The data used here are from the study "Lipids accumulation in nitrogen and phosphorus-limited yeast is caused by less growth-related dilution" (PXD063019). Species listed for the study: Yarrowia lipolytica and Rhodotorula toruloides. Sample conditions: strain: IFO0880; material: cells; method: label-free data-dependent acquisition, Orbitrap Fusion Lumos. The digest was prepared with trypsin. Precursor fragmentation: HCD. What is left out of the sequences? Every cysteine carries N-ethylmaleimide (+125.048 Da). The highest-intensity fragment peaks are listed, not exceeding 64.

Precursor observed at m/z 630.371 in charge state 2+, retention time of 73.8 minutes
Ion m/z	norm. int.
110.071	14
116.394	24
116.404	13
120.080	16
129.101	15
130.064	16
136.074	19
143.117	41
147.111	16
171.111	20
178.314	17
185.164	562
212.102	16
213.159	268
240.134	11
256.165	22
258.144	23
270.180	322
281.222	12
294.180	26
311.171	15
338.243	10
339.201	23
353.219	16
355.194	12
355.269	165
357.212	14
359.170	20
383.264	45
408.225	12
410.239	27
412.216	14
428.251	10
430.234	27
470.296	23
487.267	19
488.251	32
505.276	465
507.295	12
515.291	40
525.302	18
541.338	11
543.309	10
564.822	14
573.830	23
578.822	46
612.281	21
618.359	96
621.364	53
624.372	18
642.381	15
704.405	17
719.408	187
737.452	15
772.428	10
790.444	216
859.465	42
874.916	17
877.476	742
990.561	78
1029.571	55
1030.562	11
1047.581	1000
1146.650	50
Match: LVGLSATLPNFK (prob. 75%) or IVGLSATLPNFK (prob. 20%)
Leucine and isoleucine cannot be told apart here.
Fragment assignments, assuming the first:
- imm(F), 120.08
- y(1)-18, 129.10
- GL-28 internal, 143.12
- y(1), 147.11
- GL internal, 171.11
- a(2), 185.16
- PN internal, 212.10
- b(2), 213.16
- GLS-18 internal, 240.13
- GLS internal, 258.14
- b(3), 270.18
- y(2), 294.18
- a(4), 355.27
- VGLS internal, 357.21
- PNF internal, 359.17
- b(4), 383.26
- y(3), 408.23
- y(8)-18^2, 430.23
- b(5), 470.30
- y(9)-17^2, 487.27
- y(4)-17, 488.25
- y(4), 505.28
- y(10)-18^2, 515.29
- b(6), 541.34
- y(11)-18^2, 564.82
- y(11)^2, 573.83
- y(5), 618.36
- prec-18^2, 621.36
- b(7)-18, 624.37
- b(7), 642.38
- y(6), 719.41
- b(8)-18, 737.45
- y(7)-18, 772.43
- y(7), 790.44
- y(8)-18, 859.47
- y(8), 877.48
- y(9), 990.56
- y(10)-18, 1029.57
- y(10)-17, 1030.56
- y(10), 1047.58
- y(11), 1146.65